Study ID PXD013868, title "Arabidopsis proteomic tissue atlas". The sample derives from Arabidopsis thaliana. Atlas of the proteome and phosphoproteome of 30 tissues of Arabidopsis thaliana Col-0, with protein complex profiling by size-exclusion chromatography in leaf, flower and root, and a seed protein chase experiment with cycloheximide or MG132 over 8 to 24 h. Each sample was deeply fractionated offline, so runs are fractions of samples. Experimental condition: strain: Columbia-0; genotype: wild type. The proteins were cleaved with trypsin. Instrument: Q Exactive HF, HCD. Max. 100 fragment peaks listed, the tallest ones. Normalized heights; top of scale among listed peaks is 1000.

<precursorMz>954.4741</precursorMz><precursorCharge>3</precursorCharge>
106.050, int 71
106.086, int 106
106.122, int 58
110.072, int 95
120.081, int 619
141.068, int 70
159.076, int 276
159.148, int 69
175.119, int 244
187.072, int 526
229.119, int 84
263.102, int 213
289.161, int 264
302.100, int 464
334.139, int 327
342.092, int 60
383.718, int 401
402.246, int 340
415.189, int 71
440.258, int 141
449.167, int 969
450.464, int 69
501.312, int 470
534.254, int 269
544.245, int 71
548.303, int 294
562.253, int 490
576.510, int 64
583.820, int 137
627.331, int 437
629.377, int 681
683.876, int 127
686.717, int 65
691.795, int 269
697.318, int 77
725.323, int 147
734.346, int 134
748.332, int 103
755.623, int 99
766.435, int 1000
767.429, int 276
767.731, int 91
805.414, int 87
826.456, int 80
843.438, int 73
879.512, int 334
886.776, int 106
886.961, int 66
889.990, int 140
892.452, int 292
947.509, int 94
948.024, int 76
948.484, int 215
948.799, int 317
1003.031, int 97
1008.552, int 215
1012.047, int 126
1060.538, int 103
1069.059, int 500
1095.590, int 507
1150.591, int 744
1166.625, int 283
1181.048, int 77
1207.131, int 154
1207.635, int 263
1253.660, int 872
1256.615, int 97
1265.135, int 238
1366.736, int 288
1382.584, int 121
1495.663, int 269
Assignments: y1 (175.119), y2 (289.161), y3 (402.246), y4 (501.312), y5 (629.377), y6 (766.435), y6(2+) (383.718), y7 (879.512), y7(2+) (440.258), y8 (1008.552), y9 (1095.590), y9(2+) (548.303), y10 (1166.625), y10(2+) (583.820), y11 (1253.660), y11(2+) (627.331), y12 (1366.736), y12(2+) (683.876), y16(2+) (889.990), y17(2+) (947.509), y19(2+) (1069.059), y20(2+) (1150.591), y21(2+) (1207.131), y23(3+) (892.452), b2 (187.072), b3 (334.139), b4 (449.167), b5 (562.253), b6 (725.323), b12 (1382.584), b12(2+) (691.795), b13 (1495.663), b13(2+) (748.332), b21(2+) (1181.048), y18-NH3(2+) (1003.031), y19-NH3(2+) (1060.538), b5-H2O (544.245), a2 (159.076), a5 (534.254), a6 (697.318), p-H2O(3+) (948.484), p-NH3(3+) (948.799), internal-DL (229.119), internal-FD (263.102), Imm-H (110.072), Imm-F (120.081), y21(2+) isotope (1207.635)
Proposed peptide: DAFDLYDQDKNGLISASELHQVLNR
Conf.: confident
Calculated monoisotopic mass: 2860.3992 Da; Explained intensity: 85%; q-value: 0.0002; Protein: Probable calcium-binding protein CML27 (CML27, Q9LE22); Location: 95-119; Neutral mass: 2860.400 Da; Order not shown by the fragments: D1-A2, D7-Q8, K10-G12